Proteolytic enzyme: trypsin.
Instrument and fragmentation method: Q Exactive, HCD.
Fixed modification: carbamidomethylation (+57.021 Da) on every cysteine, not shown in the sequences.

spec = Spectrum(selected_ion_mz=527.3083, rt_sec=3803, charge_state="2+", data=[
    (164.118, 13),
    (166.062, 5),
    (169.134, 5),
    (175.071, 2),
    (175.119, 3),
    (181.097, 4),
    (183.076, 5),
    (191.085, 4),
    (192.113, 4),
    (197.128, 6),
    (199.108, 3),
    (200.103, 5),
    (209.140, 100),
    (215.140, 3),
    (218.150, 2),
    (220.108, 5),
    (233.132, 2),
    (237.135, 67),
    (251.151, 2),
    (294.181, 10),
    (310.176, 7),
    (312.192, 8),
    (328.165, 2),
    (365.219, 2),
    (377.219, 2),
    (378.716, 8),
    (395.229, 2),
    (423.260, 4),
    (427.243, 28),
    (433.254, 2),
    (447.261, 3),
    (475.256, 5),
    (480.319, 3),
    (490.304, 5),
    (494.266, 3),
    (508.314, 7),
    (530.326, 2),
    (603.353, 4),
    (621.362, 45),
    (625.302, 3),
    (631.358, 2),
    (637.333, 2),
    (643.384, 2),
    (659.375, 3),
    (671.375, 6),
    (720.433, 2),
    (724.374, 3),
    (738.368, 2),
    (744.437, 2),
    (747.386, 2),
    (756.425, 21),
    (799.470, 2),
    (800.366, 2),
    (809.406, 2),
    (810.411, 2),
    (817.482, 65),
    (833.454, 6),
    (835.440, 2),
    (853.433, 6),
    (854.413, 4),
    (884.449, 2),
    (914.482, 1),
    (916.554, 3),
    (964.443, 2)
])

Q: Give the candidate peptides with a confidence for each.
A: HVPVPTLYK
Probability: 99%

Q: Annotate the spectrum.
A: int. VP-CO (169.134); int. PT-H2O (181.097); int. VP (197.128); int. PT (199.108); a2 (209.140); int. TL (215.140); b2 (237.135); int. PVP (294.181); y2 (310.176); int. PTL (312.192); int. PVPT (395.229); y3 (423.260); b4 (433.254); int. PTLY (475.256); int. PVPTL (508.314); y5-H2O (603.353); y5 (621.362); b6 (631.358); int. PVPTLY (671.375); y6 (720.433); b7 (744.437); y7-H2O (799.470); y7 (817.482); y8 (916.554)

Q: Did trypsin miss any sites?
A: Zero.

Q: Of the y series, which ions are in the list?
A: y2, y3, y5, y6, y7 and y8.